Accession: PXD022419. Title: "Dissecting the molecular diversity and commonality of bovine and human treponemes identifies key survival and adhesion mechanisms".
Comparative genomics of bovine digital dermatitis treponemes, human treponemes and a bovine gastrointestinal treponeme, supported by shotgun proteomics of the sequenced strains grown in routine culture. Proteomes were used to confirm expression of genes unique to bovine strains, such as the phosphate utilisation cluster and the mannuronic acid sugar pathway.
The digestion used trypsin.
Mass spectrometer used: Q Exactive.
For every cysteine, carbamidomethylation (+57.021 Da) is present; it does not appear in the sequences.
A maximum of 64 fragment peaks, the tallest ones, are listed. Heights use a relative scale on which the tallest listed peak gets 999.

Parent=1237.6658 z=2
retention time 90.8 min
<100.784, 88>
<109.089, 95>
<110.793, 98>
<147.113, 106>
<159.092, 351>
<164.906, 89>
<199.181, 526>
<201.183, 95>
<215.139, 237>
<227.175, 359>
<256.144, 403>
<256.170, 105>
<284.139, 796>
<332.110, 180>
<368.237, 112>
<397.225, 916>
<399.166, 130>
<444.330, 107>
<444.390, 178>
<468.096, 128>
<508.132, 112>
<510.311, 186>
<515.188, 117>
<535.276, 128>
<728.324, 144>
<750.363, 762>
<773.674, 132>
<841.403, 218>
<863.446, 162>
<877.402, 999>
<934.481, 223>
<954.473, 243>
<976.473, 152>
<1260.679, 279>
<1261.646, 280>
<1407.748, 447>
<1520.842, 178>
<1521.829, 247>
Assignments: 397.225 int. PWL, 750.363 y7, 199.181 a2, 1407.748 y14, 227.175 b2, 159.092 Imm-W, 1260.679 y13, 934.481 y9, 841.403 b7, 510.311 int. PWLL, 332.110 int. TDD, 1520.842 y15, 863.446 y8, 399.166 int. DPW, 535.276 y5, 147.113 y1
ID: IITDDPWLLFGGVIAITNTASEK, 90%
PTMs: none | Elemental formula: C114H180N26O35 | Precursor mass error: +2.7 ppm | Share of listed intensity explained: 51% | Backbone bonds with an ion: 10 of 22 | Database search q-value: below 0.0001 | Protein match: Cyclic nucleotide-binding domain protein (FUT82_04460, A0A0B7GSZ0) | Measured neutral mass: 2473.317 Da